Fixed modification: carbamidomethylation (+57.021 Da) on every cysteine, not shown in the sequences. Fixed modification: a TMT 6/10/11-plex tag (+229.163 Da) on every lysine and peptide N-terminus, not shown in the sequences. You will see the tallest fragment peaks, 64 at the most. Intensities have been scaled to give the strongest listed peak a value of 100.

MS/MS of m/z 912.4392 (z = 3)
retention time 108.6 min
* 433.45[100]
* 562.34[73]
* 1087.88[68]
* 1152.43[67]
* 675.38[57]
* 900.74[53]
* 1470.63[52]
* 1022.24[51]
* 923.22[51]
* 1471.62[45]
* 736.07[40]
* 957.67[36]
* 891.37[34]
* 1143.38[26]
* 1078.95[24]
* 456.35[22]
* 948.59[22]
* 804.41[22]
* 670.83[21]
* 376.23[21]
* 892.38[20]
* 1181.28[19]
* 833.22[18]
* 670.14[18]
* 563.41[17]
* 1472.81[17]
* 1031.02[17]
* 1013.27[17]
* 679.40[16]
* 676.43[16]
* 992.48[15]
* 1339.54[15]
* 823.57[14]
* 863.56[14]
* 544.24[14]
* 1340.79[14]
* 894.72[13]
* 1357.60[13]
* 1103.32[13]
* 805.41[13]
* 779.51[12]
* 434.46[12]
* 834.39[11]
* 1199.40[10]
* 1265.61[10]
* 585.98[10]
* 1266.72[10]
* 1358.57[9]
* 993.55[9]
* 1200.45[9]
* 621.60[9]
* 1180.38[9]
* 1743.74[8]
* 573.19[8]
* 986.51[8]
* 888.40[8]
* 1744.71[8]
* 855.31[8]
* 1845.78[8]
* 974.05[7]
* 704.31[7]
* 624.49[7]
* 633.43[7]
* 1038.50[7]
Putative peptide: IIS[+79.9663]ENSMDSAISDATSELEGK - 50%; IISENS[+79.9663]MDSAISDATSELEGK - 40%; IISENSMDS[+79.9663]AISDATSELEGK - 5%
Localization is not certain.
Protein: Histone-lysine N-methyltransferase SETD2 (SETD2, Q9BYW2)
Neutral mass: 2734.296 Da
Fragment annotation under the best match:
* 433.45[100] y2
* 562.34[73] y3
* 1087.88[68] b18^2
* 1152.43[67] b19^2
* 675.38[57] y4
* 900.74[53] ?
* 1470.63[52] b11
* 1022.24[51] b17-H2O^2
* 923.22[51] b15^2
* 1471.62[45] b11 isotope
* 736.07[40] b11^2
* 957.67[36] b16-H2O^2
* 891.37[34] y6
* 1143.38[26] ?
* 1078.95[24] b18-H2O^2 or b18-NH3^2
* 456.35[22] b2
* 948.59[22] ?
* 804.41[22] y5
* 670.83[21] ?
* 376.23[21] y1
* 892.38[20] y6 isotope
* 1181.28[19] ?
* 833.22[18] ?
* 670.14[18] ?
* 563.41[17] y3 isotope
* 1472.81[17] ?
* 1031.02[17] b17^2
* 1013.27[17] ?
* 679.40[16] b10^2
* 676.43[16] y4 isotope
* 992.48[15] y7
* 1339.54[15] b10-H2O
* 823.57[14] b14-H3PO4^2
* 863.56[14] b14-H2O^2
* 544.24[14] y3-H2O
* 1340.79[14] ?
* 894.72[13] ?
* 1357.60[13] b10
* 1103.32[13] b19-H3PO4^2
* 805.41[13] y5 isotope
* 779.51[12] b12^2
* 434.46[12] y2 isotope
* 834.39[11] ?
* 1199.40[10] b8
* 1265.61[10] y10
* 585.98[10] ?
* 1266.72[10] y10 isotope
* 1358.57[9] b10 isotope
* 993.55[9] y7 isotope
* 1200.45[9] b8 isotope
* 621.60[9] ?
* 1180.38[9] b20^2
* 1743.74[8] b14
* 573.19[8] ?
* 986.51[8] b7-H3PO4
* 888.40[8] ?
* 1744.71[8] b14 isotope
* 855.31[8] b6-H3PO4
* 1845.78[8] ?
* 974.05[7] ?
* 704.31[7] ?
* 624.49[7] y10-H2O^2
* 633.43[7] y10^2
* 1038.50[7] b18-H3PO4^2

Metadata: The sample analysed here came from Homo sapiens. Sample details: strain: HEK293T; material: cells; extract: phosphopeptide enrichment (Fe-NTA); fraction: 5. Proteins were proteolysed with trypsin. Instrument and fragmentation method: Orbitrap Fusion Lumos, CID. Fragment m/z values are accurate only to about 0.5.